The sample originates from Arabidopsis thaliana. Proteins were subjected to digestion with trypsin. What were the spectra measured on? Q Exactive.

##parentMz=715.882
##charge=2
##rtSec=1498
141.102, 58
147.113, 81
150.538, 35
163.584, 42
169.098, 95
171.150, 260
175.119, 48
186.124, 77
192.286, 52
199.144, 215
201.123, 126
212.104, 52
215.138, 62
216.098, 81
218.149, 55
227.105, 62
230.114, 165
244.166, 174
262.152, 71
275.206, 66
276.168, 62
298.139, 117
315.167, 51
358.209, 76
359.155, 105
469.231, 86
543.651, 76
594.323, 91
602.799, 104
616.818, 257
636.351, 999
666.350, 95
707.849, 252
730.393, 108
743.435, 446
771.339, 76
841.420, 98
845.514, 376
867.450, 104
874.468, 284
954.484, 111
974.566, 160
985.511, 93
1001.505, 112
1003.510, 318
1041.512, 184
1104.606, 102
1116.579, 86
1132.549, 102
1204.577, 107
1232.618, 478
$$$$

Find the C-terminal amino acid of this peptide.
Lysine, i.e. K.

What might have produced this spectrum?
VVTQEMPEELKK, probability 0.99

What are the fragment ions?
m/z 147.113: y1
m/z 171.150: a2
m/z 199.144: b2
m/z 275.206: y2
m/z 359.155: int. TQE
m/z 469.231: int. PEEL
m/z 616.818: y10^2
m/z 666.350: y11^2
m/z 743.435: y6
m/z 874.468: y7
m/z 985.511: y8-H2O
m/z 1003.510: y8
m/z 1232.618: y10
Another precursor seems to contribute: EVYSSHMQLGGPK [z=2] - y2 244.166, y4 358.209, y7 730.393, y8 867.450, y9 954.484, y10 1041.512, y11 1204.577